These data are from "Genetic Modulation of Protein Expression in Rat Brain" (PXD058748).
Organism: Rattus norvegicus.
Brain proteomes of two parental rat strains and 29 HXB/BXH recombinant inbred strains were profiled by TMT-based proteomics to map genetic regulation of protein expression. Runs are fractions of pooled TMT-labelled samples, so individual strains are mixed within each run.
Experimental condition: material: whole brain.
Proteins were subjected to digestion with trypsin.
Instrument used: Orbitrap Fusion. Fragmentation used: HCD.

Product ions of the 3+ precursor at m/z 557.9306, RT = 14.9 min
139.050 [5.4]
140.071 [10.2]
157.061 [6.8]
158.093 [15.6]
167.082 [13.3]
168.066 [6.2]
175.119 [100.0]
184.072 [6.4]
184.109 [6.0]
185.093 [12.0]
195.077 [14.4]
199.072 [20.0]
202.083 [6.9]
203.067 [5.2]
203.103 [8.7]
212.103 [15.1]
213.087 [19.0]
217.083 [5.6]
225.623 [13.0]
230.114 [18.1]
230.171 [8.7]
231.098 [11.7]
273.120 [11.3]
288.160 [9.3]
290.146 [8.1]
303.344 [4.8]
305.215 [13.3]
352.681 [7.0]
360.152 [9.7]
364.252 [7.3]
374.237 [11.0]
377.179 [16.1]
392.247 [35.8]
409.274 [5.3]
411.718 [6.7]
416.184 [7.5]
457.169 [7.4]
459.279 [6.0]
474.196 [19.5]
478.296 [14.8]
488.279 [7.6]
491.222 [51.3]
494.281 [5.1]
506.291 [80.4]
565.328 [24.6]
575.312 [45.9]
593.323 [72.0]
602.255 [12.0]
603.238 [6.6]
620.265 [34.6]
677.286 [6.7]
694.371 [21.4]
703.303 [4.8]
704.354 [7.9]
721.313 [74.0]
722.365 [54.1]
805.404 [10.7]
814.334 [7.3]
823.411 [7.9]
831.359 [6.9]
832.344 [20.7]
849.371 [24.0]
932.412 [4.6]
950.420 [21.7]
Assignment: (+304.21)-SNSETQTENSDR
Est. probability: 99%
Modifications: a TMTpro tag on the N-terminus | Molecular formula: C58[13C]7H107N19[15N]2O30 | Bonds covered: 11 of 11 | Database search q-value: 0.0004 | Protein match: inositol-1,4-bisphosphate 1-phosphatase (Inpp1, A0ABK0LV86) | Organism: Rattus norvegicus | Measured neutral mass: 1670.770 Da | Stretches of unproven order: none
Labelled peaks: 175.119 = y1; 290.146 = y2; 377.179 = y3; 491.222 = y4; 620.265 = y5; 721.313 = y6; 849.371 = y7; 950.420 = y8; 392.247 = b1; 506.291 = b2; 593.323 = b3; 722.365 = b4; 823.411 = b5; 158.093 = y1-NH3; 273.120 = y2-NH3; 360.152 = y3-NH3; 474.196 = y4-NH3; 602.255 = y5-H2O; 603.238 = y5-NH3; 703.303 = y6-H2O; 831.359 = y7-H2O; 832.344 = y7-NH3; 416.184 = y7-H2O++; 932.412 = y8-H2O; 488.279 = b2-H2O; 575.312 = b3-H2O; 704.354 = b4-H2O; 805.404 = b5-H2O; 364.252 = a1; 478.296 = a2; 565.328 = a3; 694.371 = a4; 184.072 = int. NS-H2O; 199.072 = int. SE-H2O; 202.083 = int. NS; 203.067 = int. SD; 203.103 = int. ET-CO; 212.103 = int. TQ-H2O; 213.087 = int. ET-H2O; 217.083 = int. SE; 230.114 = int. TQ; 231.098 = int. ET; 305.215 = intact tag